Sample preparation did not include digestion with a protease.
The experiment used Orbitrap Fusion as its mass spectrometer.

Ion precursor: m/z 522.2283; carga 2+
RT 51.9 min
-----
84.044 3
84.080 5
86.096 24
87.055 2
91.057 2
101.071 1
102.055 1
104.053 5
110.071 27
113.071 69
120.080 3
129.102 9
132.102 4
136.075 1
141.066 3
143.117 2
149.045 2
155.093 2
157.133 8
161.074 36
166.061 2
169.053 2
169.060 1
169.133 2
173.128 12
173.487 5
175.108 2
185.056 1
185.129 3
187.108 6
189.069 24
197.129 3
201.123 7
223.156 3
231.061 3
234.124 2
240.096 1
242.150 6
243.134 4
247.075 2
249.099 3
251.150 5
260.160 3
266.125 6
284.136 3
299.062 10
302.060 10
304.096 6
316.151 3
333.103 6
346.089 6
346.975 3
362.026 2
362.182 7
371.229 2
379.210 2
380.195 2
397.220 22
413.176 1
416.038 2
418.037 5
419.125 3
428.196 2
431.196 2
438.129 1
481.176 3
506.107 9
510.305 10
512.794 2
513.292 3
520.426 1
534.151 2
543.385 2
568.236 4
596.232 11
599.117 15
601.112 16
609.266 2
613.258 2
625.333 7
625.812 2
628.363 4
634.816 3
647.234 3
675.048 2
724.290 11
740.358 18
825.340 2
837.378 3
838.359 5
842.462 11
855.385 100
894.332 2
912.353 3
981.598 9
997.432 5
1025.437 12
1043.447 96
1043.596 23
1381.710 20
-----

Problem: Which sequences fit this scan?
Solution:
1) GMDDDIHQL (confidence 99%)

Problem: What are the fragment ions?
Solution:
855.385	y(7)
1043.447	parent
161.074	a(2)
110.071	immonium H
86.096	immonium L/I
189.069	b(2)
397.220	y(3)
740.358	y(6)
510.305	y(4)
625.333	y(5)
346.089	int DDD
304.096	b(3)
242.150	y(2)-H2O
838.359	y(7)-NH3
104.053	immonium M
132.102	y(1)
243.134	y(2)-NH3
647.234	b(6)
84.044	immonium Q-NH3
260.160	y(2)
912.353	b(8)
837.378	y(7)-H2O
419.125	b(4)
428.196	y(7)(2+)
534.151	b(5)
380.195	y(3)-NH3
379.210	y(3)-H2O
101.071	immonium Q

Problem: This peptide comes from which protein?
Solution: ETS-related transcription factor Elf-4 (ELF4, Q99607), residues 18 to 26.

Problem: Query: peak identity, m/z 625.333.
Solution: m/z 625.333, ion y(5), the last 5 residues (DIHQL), charge 1+.

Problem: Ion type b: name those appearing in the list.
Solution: b2, b3, b4, b5, b6 and b8.